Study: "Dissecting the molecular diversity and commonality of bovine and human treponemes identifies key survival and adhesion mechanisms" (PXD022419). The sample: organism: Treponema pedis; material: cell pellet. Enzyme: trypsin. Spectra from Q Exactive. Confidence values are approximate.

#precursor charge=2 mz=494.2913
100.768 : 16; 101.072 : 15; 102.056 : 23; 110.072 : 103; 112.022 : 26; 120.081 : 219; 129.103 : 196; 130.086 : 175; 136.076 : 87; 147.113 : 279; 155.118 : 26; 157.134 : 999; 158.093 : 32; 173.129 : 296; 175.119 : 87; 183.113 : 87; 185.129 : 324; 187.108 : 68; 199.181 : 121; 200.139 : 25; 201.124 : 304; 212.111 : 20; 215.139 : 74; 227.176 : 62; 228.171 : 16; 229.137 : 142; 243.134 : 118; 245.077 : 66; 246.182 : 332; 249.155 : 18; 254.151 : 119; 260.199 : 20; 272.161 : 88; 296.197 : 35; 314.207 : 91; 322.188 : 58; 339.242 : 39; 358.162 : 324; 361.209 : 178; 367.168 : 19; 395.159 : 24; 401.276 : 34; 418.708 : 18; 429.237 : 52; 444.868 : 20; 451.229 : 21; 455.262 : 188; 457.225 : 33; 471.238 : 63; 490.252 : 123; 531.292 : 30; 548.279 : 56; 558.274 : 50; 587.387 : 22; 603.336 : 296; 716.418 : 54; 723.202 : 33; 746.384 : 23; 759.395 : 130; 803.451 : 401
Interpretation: ALSLLEDVK
Confidence in the match: 99%
Monoisotopic mass: 986.5648 Da
Mass error: +3.3 ppm
Explained intensity: 74%
Bond coverage: 7 of 8
Precursor neutral mass: 986.568 Da
Order not shown by the fragments: A1-L2
Fragment matches: 102.056 (imm E), 129.103 (y1-H2O), 130.086 (y1-NH3), 147.113 (y1), 157.134 (a2), 173.129 (int. LS-CO), 183.113 (int. LS-H2O), 185.129 (b2), 199.181 (int. LL-CO), 201.124 (int. LS), 215.139 (int. LE-CO), 227.176 (int. LL), 228.171 (y2-H2O), 243.134 (int. LE), 245.077 (int. ED), 246.182 (y2), 254.151 (b3-H2O), 272.161 (b3), 296.197 (int. LSL-H2O), 314.207 (int. LSL), 358.162 (int. LED), 361.209 (y3), 490.252 (y4), 603.336 (y5), 716.418 (y6), 803.451 (y7)